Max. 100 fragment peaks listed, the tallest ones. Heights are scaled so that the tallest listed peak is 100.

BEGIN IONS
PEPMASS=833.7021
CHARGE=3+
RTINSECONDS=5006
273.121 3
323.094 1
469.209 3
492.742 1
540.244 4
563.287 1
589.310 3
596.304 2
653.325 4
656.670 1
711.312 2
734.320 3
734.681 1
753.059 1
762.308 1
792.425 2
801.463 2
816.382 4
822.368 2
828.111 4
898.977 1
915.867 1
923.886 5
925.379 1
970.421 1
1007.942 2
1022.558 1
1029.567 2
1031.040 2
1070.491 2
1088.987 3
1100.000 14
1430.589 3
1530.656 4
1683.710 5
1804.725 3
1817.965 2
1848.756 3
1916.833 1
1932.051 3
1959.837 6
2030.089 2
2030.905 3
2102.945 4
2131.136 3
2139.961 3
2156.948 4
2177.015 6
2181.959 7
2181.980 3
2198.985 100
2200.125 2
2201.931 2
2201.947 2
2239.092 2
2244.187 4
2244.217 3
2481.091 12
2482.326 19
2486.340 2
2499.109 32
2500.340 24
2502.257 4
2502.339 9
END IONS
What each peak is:
m/z 563.287: y5
m/z 1070.491: y9
m/z 1683.710: y14
m/z 923.886: y15++ +Y
m/z 1959.837: y16 +I
m/z 2030.905: y17 +A
m/z 2198.985: y19 +PA
m/z 1100.000: y19++
m/z 469.209: b6
m/z 540.244: b7 +A
m/z 653.325: b8 +I
m/z 816.382: b9 +Y
m/z 1530.656: b15
m/z 2181.959: y19-NH3
Candidate: GGGEPAAIYFDNSQTGWYLGMDK with a sodium ion in place of a proton (+21.982 Da) (unlocalised)
Confidence: low, 40%

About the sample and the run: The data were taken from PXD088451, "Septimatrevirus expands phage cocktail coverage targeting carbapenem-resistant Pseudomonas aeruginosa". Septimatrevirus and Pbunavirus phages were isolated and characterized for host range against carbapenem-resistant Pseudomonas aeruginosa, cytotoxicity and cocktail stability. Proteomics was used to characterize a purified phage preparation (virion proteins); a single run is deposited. The sample was digested using trypsin. Data acquired on timsTOF HT.